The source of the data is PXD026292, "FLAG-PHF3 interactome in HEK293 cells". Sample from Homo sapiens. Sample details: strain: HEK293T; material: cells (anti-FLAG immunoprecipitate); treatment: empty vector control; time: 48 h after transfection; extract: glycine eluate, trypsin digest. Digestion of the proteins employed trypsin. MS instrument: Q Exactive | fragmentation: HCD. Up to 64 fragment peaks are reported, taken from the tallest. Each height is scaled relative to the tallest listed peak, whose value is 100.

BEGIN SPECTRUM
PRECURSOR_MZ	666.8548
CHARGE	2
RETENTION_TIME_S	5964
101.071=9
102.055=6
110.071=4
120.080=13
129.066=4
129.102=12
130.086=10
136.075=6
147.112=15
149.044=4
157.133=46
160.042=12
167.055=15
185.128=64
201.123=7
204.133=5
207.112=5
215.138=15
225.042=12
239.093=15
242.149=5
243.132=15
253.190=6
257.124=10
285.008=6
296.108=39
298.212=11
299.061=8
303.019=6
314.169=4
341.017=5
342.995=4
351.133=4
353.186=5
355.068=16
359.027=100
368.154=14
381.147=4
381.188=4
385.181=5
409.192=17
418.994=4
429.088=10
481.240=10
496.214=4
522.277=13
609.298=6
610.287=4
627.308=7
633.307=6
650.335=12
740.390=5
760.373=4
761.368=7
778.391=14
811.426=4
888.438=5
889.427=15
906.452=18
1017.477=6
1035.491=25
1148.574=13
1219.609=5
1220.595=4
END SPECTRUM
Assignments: 101.071 [immonium Q], 102.055 [immonium E], 129.102 [y1-H2O], 130.086 [y1-NH3], 147.112 [y1], 157.133 [a2], 185.128 [b2], 215.138 [LE-CO internal], 242.149 [QL internal], 243.132 [LE internal], 257.124 [QQ internal], 296.108 [y2], 298.212 [b3], 314.169 [ALE internal], 381.188 [y6-NH3++], 385.181 [QQQ internal], 409.192 [y3], 522.277 [y4], 633.307 [y5-NH3], 650.335 [y5], 761.368 [y6-NH3], 778.391 [y6], 811.426 [b7], 889.427 [y7-NH3], 906.452 [y7], 1017.477 [y8-H2O], 1035.491 [y8], 1148.574 [y9], 1219.609 [y10]
Candidates:
* LALEQQQLIC[Methylthio]K - very strong, 99%
Chemical formula: C57H101N15O17S2 | Monoisotopic mass: 1331.6941 Da | Error: +0.7 ppm | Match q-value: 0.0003 | Protein: Calcium homeostasis endoplasmic reticulum protein (CHERP, Q8IWX8) | Protein's organism: Homo sapiens | Neutral mass: 1331.695 Da